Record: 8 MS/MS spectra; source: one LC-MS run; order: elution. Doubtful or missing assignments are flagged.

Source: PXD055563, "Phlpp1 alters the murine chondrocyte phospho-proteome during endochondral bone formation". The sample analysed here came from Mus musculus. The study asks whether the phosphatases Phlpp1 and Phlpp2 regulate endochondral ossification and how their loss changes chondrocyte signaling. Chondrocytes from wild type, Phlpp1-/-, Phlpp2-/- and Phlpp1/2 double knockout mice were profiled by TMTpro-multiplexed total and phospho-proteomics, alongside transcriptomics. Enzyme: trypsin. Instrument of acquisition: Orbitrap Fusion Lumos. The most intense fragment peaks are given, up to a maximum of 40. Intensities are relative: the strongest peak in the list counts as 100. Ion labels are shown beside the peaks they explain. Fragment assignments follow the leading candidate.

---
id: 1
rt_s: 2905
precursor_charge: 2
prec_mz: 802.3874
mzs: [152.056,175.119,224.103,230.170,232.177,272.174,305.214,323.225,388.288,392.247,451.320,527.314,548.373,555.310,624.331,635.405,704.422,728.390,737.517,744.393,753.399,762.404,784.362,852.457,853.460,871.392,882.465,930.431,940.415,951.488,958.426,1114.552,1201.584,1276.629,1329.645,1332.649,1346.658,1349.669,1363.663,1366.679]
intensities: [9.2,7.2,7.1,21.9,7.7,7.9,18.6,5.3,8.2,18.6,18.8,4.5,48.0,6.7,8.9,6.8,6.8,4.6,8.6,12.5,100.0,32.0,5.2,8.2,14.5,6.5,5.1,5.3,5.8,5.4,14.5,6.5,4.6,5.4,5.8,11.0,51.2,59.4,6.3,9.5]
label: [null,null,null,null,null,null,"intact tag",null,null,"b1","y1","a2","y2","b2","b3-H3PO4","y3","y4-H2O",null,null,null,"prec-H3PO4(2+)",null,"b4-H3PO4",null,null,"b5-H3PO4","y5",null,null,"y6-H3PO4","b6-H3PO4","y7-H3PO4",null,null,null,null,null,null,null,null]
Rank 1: (+304.21)-SYS(+79.97)C(+57.02)SSPK(+304.21)
Probability: 0.85
Close rivals: (+304.21)-SYSC(+57.02)S(+79.97)SPK(+304.21) - 0.10
Too few site-determining ions to place the modification firmly.
Modifications: a TMTpro tag on the N-terminus, phosphorylation on S3, carbamidomethylation on C4 and a TMTpro tag on K8; Molecular formula: C53[13C]14H109N12[15N]4O24PS; Precursor error: -0.5 ppm; Cleavages seen: 6 of 7; Protein's organism: Mus musculus; Measured neutral mass: 1602.760 Da

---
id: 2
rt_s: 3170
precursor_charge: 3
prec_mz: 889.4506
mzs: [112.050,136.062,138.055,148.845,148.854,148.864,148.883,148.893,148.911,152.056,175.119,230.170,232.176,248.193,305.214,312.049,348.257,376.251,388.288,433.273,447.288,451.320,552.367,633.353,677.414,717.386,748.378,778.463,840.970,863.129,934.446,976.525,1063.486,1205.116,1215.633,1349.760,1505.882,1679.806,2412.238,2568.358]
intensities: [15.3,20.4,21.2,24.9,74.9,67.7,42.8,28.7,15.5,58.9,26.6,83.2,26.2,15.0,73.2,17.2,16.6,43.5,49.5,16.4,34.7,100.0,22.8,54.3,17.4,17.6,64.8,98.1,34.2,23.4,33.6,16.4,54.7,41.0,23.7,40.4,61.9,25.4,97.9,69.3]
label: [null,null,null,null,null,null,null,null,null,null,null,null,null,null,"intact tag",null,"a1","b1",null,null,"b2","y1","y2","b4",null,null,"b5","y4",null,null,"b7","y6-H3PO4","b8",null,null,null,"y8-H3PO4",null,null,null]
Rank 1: (+304.21)-AAADDGEEPK(+304.21)S(+79.97)EPETK(+304.21)
Probability: 0.99
Modifications: a TMTpro tag on the N-terminus, a TMTpro tag on K10, phosphorylation on S11 and a TMTpro tag on K16; Molecular formula: C92[13C]21H184N21[15N]6O43P; Precursor error: -0.2 ppm; Cleavages seen: 9 of 15; Protein's organism: Mus musculus; Measured neutral mass: 2665.330 Da

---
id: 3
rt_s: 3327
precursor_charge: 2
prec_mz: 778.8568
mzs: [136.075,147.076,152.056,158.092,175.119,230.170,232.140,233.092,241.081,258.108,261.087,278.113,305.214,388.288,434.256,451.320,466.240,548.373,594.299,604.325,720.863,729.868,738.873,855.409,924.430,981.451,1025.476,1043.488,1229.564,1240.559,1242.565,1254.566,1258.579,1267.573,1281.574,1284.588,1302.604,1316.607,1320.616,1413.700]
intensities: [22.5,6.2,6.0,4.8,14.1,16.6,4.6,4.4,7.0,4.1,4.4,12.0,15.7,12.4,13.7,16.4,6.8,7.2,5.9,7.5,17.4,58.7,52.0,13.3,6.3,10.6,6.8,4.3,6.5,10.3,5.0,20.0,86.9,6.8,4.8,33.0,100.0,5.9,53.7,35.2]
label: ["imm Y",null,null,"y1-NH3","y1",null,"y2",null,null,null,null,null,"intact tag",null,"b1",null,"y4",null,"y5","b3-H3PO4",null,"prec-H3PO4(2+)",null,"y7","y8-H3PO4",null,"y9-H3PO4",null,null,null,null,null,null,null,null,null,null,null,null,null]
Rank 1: (+304.21)-ETS(+79.97)FNQAYGR
Probability: 0.90
Close rivals: (+304.21)-ET(+79.97)SFNQAYGR - 0.10
Too few site-determining ions to place the modification firmly.
Modifications: a TMTpro tag on the N-terminus and phosphorylation on S3; Molecular formula: C58[13C]7H99N16[15N]2O24P; Precursor error: -0.1 ppm; Cleavages seen: 6 of 9; Protein's organism: Mus musculus; Measured neutral mass: 1555.699 Da

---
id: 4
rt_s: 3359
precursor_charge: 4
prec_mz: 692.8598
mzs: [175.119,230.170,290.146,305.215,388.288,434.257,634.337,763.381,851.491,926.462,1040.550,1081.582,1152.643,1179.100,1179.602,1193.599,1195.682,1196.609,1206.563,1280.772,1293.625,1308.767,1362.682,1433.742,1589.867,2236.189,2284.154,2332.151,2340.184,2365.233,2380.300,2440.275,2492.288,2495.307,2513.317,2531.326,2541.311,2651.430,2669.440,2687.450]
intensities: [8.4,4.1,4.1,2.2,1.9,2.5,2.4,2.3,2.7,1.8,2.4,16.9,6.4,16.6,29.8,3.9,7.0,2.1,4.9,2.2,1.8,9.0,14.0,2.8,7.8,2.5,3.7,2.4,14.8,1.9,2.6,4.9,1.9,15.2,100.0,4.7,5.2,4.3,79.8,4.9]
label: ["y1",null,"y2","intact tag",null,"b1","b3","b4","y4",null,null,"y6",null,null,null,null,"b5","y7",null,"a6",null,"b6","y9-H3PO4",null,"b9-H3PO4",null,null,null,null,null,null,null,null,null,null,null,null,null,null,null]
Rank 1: (+304.21)-EAEEK(+304.21)LPS(+79.97)DTEK(+304.21)EDR
Probability: 0.99
Modifications: a TMTpro tag on the N-terminus, a TMTpro tag on K5, phosphorylation on S8 and a TMTpro tag on K12; Molecular formula: C96[13C]21H194N23[15N]6O44P; Precursor error: +0.1 ppm; Cleavages seen: 10 of 14; Protein's organism: Mus musculus; Measured neutral mass: 2767.410 Da

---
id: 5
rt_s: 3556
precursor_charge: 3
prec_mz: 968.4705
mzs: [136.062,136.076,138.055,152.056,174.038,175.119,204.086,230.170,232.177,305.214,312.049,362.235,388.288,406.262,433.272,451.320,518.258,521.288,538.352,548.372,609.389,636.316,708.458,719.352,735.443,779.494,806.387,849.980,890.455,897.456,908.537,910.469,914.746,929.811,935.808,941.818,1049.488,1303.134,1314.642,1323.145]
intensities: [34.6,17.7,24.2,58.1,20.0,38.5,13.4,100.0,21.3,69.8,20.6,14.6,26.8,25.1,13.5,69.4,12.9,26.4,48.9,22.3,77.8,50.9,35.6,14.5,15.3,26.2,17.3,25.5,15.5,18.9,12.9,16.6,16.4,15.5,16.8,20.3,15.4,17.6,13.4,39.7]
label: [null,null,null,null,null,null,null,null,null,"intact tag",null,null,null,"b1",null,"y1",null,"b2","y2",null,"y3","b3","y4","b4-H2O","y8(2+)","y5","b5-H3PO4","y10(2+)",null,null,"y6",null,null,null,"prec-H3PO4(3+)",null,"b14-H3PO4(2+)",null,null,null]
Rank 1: (+304.21)-TDDTS(+79.97)GEDNDEK(+304.21)EAVASK(+304.21)
Probability: 0.55
Close rivals: (+304.21)-TDDT(+79.97)SGEDNDEK(+304.21)EAVASK(+304.21) - 0.45
Too few site-determining ions to place the modification firmly.
Protein's organism: Mus musculus; Measured neutral mass: 2902.390 Da

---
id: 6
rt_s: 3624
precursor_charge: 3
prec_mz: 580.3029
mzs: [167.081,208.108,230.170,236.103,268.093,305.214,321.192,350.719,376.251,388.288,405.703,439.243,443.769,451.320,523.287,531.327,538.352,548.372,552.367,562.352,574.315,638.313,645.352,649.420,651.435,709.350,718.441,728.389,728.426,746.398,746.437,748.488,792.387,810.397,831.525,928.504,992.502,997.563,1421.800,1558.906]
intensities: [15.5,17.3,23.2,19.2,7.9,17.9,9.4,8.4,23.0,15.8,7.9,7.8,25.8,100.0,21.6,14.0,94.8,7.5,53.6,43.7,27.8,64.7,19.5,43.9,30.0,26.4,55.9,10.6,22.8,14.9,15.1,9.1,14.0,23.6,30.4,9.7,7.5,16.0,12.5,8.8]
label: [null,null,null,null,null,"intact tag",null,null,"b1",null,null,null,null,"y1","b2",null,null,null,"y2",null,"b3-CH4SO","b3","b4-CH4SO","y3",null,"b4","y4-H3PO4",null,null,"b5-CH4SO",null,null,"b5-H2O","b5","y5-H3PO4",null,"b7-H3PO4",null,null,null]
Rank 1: (+304.21)-AM(+15.99)DATLS(+79.97)PTK(+304.21)
Probability: 0.99
Modifications: a TMTpro tag on the N-terminus, oxidation on M2, phosphorylation on S7 and a TMTpro tag on K10; Molecular formula: C59[13C]14H126N13[15N]4O26PS; Precursor error: -0.0 ppm; Cleavages seen: 8 of 9; Protein's organism: Mus musculus; Measured neutral mass: 1737.887 Da

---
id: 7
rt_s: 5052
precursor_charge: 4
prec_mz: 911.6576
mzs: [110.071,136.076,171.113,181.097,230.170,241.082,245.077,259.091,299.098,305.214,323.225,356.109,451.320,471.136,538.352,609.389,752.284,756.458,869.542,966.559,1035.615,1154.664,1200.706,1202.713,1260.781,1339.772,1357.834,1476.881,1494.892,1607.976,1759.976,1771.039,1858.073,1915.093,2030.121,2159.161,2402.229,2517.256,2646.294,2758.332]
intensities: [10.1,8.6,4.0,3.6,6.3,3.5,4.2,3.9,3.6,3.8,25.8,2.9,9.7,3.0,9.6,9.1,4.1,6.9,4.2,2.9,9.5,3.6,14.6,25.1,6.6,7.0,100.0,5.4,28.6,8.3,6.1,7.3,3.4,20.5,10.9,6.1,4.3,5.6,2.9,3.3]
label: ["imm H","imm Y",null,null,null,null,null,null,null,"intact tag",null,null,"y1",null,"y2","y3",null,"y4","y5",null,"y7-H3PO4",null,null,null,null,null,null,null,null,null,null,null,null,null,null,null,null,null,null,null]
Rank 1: (+304.21)-SGPTSDNEEEDDEEDGSYLHPS(+79.97)LFASK(+304.21)
Probability: 0.30
Close rivals: (+304.21)-SGPTS(+79.97)DNEEEDDEEDGSYLHPSLFASK(+304.21) - 0.10; (+304.21)-SGPTSDNEEEDDEEDGSY(+79.97)LHPSLFASK(+304.21) - 0.05; (+304.21)-SGPTSDNEEEDDEEDGS(+79.97)YLHPSLFASK(+304.21) - 0.05
Too few site-determining ions to place the modification firmly.
Measured neutral mass: 3642.601 Da

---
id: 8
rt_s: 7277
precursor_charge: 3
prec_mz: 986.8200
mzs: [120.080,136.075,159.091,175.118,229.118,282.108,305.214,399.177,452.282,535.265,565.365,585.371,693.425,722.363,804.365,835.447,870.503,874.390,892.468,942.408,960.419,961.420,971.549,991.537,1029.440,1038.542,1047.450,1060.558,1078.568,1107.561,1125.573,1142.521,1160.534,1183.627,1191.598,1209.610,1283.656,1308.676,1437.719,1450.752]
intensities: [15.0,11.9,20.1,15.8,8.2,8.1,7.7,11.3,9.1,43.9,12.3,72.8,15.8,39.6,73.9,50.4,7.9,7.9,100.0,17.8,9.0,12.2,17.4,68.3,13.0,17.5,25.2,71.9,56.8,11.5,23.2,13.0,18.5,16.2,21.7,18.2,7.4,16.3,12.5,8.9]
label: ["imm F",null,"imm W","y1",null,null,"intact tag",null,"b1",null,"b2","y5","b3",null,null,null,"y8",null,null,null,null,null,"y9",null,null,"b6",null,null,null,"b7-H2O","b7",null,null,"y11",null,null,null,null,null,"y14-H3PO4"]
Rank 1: (+304.21)-FLQTEDSWVPTS(+79.97)PDTGLDPLTVR
Probability: 0.85
Close rivals: (+304.21)-FLQTEDSWVPT(+79.97)SPDTGLDPLTVR - 0.10
Too few site-determining ions to place the modification firmly.
Modifications: a TMTpro tag on the N-terminus and phosphorylation on S12; Molecular formula: C123[13C]7H202N29[15N]2O45P; Precursor error: -0.1 ppm; Cleavages seen: 10 of 22; Protein's organism: Mus musculus; Measured neutral mass: 2957.438 Da